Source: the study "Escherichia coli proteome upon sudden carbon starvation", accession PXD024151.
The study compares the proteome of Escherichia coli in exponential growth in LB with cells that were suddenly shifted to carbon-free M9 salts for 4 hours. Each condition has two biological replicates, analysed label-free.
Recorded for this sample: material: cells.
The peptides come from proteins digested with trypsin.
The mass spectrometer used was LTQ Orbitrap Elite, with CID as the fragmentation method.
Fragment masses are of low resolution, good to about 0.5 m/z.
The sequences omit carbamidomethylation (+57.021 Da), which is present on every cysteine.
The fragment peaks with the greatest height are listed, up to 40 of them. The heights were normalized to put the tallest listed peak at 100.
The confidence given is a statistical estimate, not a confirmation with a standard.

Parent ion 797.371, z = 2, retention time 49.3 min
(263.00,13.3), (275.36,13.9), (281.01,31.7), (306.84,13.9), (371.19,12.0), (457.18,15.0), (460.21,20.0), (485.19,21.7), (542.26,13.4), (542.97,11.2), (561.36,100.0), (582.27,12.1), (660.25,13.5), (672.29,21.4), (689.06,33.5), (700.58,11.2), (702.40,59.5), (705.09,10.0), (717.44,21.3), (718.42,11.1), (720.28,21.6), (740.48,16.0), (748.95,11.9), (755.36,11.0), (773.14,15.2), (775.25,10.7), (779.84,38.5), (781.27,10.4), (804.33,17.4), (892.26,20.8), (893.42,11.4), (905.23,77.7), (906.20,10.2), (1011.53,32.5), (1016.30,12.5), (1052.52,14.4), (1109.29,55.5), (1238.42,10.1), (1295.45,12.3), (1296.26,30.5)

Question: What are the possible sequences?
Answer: NPSGEGFTSGVTNNGR - secure, 99%

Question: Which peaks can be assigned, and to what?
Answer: 460.21: y4, 561.36: y5, 660.25: y6, 717.44: y7, 804.33: y8, 905.23: y9, 1052.52: y10, 1109.29: y11, 1238.42: y12, 1295.45: y13, 740.48: y15++, 485.19: b5, 542.26: b6, 689.06: b7, 281.01: b3-H2O, 672.29: b7-NH3, 1016.30: b11-NH3, 457.18: a5, 718.42: y7 isotope, 906.20: y9 isotope

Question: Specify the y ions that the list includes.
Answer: y4, y5, y6, y7, y8, y9, y10, y11, y12, y13 and y15.

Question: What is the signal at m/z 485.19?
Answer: The m/z 485.19 peak is b5, meaning the first 5 residues (NPSGE), charge 1+.

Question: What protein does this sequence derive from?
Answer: Outer membrane porin C (ompC, P06996), residues 176 to 191.